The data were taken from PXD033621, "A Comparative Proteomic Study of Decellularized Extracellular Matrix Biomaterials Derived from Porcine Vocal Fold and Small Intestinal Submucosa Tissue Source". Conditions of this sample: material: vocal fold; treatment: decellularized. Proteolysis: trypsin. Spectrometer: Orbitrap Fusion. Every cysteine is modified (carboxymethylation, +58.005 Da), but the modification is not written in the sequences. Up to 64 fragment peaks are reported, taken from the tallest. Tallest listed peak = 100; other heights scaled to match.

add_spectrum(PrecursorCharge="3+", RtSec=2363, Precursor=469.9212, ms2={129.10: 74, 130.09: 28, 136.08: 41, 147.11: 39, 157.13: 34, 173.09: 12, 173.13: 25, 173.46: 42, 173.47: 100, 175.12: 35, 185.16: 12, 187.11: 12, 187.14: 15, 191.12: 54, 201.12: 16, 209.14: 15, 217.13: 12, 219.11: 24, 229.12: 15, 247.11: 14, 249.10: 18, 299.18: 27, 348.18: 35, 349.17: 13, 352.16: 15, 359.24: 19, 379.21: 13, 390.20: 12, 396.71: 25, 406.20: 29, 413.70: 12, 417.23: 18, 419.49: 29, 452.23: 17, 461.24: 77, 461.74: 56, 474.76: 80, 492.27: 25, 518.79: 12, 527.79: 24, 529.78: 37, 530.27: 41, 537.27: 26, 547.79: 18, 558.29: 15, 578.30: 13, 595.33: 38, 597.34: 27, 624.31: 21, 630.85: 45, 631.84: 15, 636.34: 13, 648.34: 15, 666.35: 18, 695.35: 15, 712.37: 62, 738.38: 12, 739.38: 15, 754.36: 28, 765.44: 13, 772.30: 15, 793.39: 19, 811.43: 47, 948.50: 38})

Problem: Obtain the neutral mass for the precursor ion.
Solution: A neutral mass of 1406.742 Da follows from (m/z − 1.00728) × 3.

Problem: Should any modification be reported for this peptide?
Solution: Negative.

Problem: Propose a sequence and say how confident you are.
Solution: FALQHVDTHALR
Confidence: very high
Other possibilities: none

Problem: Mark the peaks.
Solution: y1 at 175.12, a2 at 191.12, b2 at 219.11, y5^2 at 299.18, y6-NH3^2 at 348.18, HVD internal at 352.16, y3 at 359.24, LQH internal at 379.21, b7^2 at 406.20, y8^2 at 474.76, y9-H2O^2 at 529.78, y9-NH3^2 at 530.27, y10^2 at 595.33, y5 at 597.34, y11^2 at 630.85, y6-NH3 at 695.35, y6 at 712.37, b7-H2O at 793.39, y7 at 811.43, y8 at 948.50